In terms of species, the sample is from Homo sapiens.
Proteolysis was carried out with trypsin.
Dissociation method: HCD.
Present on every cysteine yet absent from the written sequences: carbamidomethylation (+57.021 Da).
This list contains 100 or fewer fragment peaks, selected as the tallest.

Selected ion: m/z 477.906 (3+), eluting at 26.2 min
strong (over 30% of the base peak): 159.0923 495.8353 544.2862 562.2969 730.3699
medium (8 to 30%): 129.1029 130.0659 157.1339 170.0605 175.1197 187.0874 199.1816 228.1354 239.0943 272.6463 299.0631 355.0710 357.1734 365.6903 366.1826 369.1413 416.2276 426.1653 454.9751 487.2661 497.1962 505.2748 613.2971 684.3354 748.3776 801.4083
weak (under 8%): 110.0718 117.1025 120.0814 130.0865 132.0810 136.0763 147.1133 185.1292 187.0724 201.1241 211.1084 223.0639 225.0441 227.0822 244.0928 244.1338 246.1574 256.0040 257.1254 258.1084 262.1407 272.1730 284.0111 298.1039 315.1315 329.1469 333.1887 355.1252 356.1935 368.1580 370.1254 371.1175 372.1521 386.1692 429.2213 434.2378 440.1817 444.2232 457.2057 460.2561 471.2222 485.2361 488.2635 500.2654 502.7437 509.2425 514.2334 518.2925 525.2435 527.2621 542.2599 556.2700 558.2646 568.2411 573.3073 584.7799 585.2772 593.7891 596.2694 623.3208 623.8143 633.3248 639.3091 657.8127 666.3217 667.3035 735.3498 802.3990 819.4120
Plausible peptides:
1. VQQDAAAWGATSAR, almost certain
Molecular formula: C60H94N20O21; Monoisotopic mass: 1430.6902 Da; Share of listed intensity explained: 59%; Bonds covered: 12 of 13
Fragment matches: 175.12 is y1, 246.16 is y2, 333.19 is y3, 434.24 is y4, 505.27 is y5, 562.30 is y6, 748.38 is y7, 819.41 is y8, 228.14 is b2, 356.19 is b3, 471.22 is b4, 542.26 is b5, 613.30 is b6, 684.34 is b7, 416.23 is y4-H2O, 487.27 is y5-H2O, 244.13 is y5-H2O(2+), 544.29 is y6-H2O, 272.65 is y6-H2O(2+), 730.37 is y7-H2O, 365.69 is y7-H2O(2+), 366.18 is y7-NH3(2+), 801.41 is y8-H2O, 593.79 is y12-H2O(2+), 657.81 is y13-H2O(2+), 211.11 is b2-NH3, 596.27 is b6-NH3, 666.32 is b7-H2O, 667.30 is b7-NH3, 187.07 is int(DA), 244.09 is int(QD), 257.13 is int(QQ), 258.11 is int(DAA), 315.13 is int(QDA), 329.15 is int(DAAA), 372.15 is int(QQD), 386.17 is int(QDAA), 159.09 is W immonium